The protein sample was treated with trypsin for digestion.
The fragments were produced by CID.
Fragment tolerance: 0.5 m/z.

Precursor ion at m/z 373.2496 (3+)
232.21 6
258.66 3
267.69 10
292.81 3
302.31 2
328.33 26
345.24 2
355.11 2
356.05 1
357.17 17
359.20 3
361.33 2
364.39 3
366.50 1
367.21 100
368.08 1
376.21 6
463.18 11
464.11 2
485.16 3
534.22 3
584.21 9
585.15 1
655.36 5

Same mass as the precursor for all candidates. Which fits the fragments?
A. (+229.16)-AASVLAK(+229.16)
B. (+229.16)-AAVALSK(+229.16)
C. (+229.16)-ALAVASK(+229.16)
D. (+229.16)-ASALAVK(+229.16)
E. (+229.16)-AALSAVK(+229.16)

C: (+229.16)-ALAVASK(+229.16).

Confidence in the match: probable
Assignments:
232.21 → y2(2+)
267.69 → y3(2+)
292.81 → b4(2+)
328.33 → b5(2+)
359.20 → y1-17
367.21 → precursor-18(3+)
376.21 → y1
463.18 → y2
464.11 → y2 M+1
485.16 → b3
534.22 → y3
584.21 → b4
585.15 → b4 M+1
655.36 → b5